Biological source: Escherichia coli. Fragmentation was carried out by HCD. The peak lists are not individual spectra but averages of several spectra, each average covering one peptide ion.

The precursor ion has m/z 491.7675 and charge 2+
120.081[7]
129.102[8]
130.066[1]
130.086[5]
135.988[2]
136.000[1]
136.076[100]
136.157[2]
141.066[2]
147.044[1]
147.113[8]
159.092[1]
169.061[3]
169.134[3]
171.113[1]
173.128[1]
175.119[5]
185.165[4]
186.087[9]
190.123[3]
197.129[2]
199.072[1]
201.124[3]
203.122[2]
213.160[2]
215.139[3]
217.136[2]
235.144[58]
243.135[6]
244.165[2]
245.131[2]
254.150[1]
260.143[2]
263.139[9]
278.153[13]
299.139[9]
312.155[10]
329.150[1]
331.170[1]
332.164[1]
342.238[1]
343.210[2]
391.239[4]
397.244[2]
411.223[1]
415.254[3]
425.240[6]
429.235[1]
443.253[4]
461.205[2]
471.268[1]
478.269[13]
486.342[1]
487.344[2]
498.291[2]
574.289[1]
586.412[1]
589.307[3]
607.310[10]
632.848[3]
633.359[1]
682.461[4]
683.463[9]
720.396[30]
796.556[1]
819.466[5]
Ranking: {"YVIESLMK": "99%"}
Modified residues: none
Calculated monoisotopic mass: 981.5205 Da
Explained intensity: 73%
Source protein: Quinone oxidoreductase 2 (qorB, P39315)
Location: 14-21
Order taken from the database: none
Fragment annotation: y1 +K = 147.11; y2 +M = 278.15; y3 +L = 391.24; y4 +S = 478.27; y5 +E = 607.31; y6 +I = 720.40; y7 +V = 819.47; b2 +YV = 263.14; y1-H2O = 129.10; y1-NH3 = 130.09; y2-H2O = 260.14; y5-H2O = 589.31; b2-H2O = 245.13; b5-H2O = 574.29; a2 = 235.14; int SL-CO = 173.13; int VI-CO = 185.17; int SL = 201.12; int VI = 213.16; int IE-CO = 215.14; int IE = 243.14; int SLM = 332.16; int VIES = 429.24; int IESL = 443.25; int ESLM = 461.21; immonium Y = 136.08